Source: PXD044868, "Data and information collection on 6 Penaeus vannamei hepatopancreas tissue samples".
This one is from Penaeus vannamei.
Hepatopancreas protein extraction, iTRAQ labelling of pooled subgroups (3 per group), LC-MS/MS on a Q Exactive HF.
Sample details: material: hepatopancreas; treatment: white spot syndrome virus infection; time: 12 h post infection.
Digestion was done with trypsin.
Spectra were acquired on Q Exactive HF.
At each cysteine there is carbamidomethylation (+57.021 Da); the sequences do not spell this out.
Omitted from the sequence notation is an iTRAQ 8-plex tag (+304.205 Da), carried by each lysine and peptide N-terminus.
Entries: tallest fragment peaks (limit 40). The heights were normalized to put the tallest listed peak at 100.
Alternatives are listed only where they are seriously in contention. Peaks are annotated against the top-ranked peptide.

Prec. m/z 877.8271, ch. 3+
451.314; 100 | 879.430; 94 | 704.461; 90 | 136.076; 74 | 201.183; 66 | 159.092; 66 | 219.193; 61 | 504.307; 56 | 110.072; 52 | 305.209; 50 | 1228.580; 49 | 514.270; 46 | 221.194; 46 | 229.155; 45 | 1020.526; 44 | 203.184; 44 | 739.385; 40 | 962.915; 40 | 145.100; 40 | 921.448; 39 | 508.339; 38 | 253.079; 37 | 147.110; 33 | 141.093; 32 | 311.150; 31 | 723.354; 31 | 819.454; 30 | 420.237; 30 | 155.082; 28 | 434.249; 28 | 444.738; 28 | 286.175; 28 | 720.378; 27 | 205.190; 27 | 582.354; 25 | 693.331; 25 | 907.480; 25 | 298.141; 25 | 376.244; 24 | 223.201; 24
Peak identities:
- y2, 229.155
- y3, 286.175
- b1, 420.237
- y5, 514.270
- b4, 693.331
- y8, 739.385
- b6, 921.448
- b7, 1020.526
Putative peptide: DSADVEVIVLDKPGAPMGPL
ID confidence: probable, 90%
Not ruled out: none
Modifications: only the fixed ones; Molecular formula: C103[13C]14H195N27[15N]2O36S; Error: +5.5 ppm; Intensity explained: 17%; Species: Penaeus vannamei; Stretches of unproven order: S2-D4, V5-E6, I8-K12, P13-A15, P16-M17, P19-L20